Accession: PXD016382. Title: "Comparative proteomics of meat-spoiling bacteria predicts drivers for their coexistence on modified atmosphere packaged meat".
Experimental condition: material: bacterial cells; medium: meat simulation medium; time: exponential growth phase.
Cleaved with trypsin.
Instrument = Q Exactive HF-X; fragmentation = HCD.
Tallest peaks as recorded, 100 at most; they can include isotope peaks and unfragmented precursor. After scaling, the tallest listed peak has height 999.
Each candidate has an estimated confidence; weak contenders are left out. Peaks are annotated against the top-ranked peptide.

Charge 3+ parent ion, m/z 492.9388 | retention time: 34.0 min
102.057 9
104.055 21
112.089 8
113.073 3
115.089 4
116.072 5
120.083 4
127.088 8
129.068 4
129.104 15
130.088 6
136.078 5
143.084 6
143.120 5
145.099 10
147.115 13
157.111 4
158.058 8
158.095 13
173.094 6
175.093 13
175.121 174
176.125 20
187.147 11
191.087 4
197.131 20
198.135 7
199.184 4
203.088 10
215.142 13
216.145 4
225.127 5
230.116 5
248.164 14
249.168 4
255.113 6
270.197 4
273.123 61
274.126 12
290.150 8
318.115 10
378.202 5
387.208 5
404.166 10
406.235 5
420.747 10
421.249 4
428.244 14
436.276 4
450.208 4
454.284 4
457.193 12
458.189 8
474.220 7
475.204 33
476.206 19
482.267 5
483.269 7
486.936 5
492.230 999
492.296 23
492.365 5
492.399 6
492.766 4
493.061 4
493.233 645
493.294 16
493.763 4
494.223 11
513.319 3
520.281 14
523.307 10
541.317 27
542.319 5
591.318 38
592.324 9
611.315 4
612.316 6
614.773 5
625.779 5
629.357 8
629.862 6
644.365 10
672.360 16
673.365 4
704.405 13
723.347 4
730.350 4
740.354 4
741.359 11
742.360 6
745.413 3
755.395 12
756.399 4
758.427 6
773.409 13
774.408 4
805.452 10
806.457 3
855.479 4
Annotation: 147.12: y1 +K, 248.16: y2 +T, 406.24: y4 +GT, 520.28: y5 +N, 591.32: y6 +A, 704.41: y7 +I, 805.45: y8 +T, 270.20: b2 +RI, 454.28: b4 +PS, 541.32: b5 +S, 672.36: b6 +M, 773.41: b7 +T, 387.21: b7(2+), 129.10: y1-18, 130.09: y1-17, 116.07: y2-17(2+), 127.09: b2-17(2+), 175.12: b3-18(2+), 436.28: b4-18, 523.31: b5-18, 755.40: b7-18, 378.20: b7-18(2+), 513.32: a5, 644.37: a6, 745.41: a7, 486.94: parent-18(3+), 187.15: int TI-28, 197.13: int TI-18, 215.14: int TI, 255.11: int NGT-18, 273.12: int NGT, 104.06: Imm-M, 112.09: Imm-R-17, 198.14: int TI-18+i, 216.15: int TI+i, 249.17: y2+i, 274.13: int NGT+i, 542.32: b5+i, 592.32: y6+i, 673.37: b6+i, 756.40: b7-18+i, 774.41: b7+i, 806.46: y8+i
Ranked matches:
1) RIPSSMTIANGTTK (high, 99%)
Calculated monoisotopic mass: 1475.7766 Da
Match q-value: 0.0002
Observed mass: 1475.795 Da
Residues whose order the peaks leave open: R1-I2, P3-S4, G11-T12